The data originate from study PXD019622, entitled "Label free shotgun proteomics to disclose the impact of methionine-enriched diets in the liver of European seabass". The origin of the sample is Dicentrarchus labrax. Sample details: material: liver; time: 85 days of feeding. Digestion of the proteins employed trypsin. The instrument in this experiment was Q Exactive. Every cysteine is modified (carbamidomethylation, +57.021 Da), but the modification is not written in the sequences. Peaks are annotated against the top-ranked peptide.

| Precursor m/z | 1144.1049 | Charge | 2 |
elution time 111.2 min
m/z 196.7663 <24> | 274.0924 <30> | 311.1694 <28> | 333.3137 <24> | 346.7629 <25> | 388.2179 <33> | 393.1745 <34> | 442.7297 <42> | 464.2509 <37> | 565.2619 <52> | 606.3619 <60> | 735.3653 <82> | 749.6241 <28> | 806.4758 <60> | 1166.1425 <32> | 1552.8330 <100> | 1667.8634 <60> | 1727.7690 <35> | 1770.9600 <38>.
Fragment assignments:
606.3619	y_5
806.4758	y_7 +SL
1552.8330	y_14
1667.8634	y_15 +D
735.3653	b_7
311.1694	b_4-H2O
First choice: AVTGYKDPYTGNTISLFQALK [0.60]; or other [0.40]
Neutral mass: 2286.195 Da